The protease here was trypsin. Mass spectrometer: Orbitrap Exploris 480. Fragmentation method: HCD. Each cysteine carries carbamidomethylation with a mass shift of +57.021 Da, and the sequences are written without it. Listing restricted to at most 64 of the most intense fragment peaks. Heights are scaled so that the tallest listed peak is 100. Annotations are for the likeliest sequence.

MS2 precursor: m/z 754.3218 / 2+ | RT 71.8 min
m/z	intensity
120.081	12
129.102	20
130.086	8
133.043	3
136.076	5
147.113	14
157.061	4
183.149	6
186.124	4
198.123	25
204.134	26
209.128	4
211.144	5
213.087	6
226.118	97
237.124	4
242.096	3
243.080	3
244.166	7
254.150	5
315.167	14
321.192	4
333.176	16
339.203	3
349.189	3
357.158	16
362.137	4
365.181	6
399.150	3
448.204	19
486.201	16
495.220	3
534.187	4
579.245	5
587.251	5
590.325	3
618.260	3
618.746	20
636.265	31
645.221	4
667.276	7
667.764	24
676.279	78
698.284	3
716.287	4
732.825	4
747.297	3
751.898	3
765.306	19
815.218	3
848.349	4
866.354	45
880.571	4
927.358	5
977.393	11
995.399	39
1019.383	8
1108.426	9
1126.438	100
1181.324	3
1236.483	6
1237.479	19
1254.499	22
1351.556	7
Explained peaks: 129.102 a1+, 130.086 y1-NH3+, 147.113 y1+, 186.124 y2-H2O+, 198.123 PQ-CO internal, 204.134 y2+, 226.118 PQ internal, 254.150 b2+, 315.167 y3-H2O+, 333.176 y3+, 357.158 PQM internal, 362.137 MET internal, 365.181 b3-NH3+, 448.204 y4+, 486.201 PQME internal, 579.245 y5+, 587.251 PQMET internal, 618.260 y6-H2O+, 618.746 y11-H2O++, 636.265 y6+, 667.276 y12-H2O++, 667.764 y12-NH3++, 676.279 y12++, 716.287 PQMETE internal, 747.297 y7-H2O+, 765.306 y7+, 848.349 y8-H2O+, 866.354 y8+, 977.393 y9-H2O+, 995.399 y9+, 1108.426 y10-H2O+, 1126.438 y10+, 1236.483 y11-H2O+, 1237.479 y11-NH3+, 1254.499 y11+, 1351.556 y12+
Matches:
1) (+43.01)-LPQMETEGMDEGK (0.65)
2) something else (0.35)
Observed mass: 1506.629 Da